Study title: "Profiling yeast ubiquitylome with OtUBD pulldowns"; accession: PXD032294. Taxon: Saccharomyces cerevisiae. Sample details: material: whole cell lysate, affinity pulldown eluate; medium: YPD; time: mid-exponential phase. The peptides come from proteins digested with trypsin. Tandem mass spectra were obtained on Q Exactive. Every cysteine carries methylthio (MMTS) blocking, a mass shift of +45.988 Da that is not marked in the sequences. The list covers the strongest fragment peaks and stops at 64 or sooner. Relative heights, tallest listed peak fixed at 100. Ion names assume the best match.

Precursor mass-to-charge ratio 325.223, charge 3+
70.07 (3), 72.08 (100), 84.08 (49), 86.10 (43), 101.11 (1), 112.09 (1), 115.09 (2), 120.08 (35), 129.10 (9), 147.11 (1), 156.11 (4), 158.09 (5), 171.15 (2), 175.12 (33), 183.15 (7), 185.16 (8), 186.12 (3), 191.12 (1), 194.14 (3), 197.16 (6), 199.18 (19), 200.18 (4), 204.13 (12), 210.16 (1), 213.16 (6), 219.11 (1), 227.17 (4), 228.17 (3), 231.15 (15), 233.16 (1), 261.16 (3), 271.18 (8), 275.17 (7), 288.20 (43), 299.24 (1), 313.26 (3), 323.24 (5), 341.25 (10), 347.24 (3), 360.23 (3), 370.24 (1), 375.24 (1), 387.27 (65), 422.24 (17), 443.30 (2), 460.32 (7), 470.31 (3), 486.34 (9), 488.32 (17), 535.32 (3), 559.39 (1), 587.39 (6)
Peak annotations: y1 +R at 175.12, y2 +L at 288.20, y3 +V at 387.27, y3^2 at 194.14, y4 +V at 486.34, b2 +KV at 228.17, b3 +I at 341.25, b4 +F at 488.32, b5 +V at 587.39, y1-NH3 at 158.09, y2-NH3 at 271.18, y3-NH3 at 370.24, b2-H2O at 210.16, b3-H2O at 323.24, b4-H2O at 470.31, a1 at 101.11, a2 at 200.18, a3 at 313.26, a4 at 460.32, a5 at 559.39, internal VI-CO at 185.16, internal VI at 213.16, internal IF-CO at 233.16, internal IF at 261.16, internal VIF at 360.23, immonium V at 72.08, immonium K-NH3 at 84.08, immonium L/I at 86.10, immonium R-NH3 at 112.09, immonium F at 120.08
Interpretation: KVIFVVLR
Estimated probability: 99%
Close rivals: none in contention
Calculated monoisotopic mass: 972.6484 Da
Backbone bonds with an ion: 6 of 7
Source protein: Asparagine--tRNA ligase, cytoplasmic (DED81, P38707)
Organism: Saccharomyces cerevisiae
Stretches of unproven order: K1-V2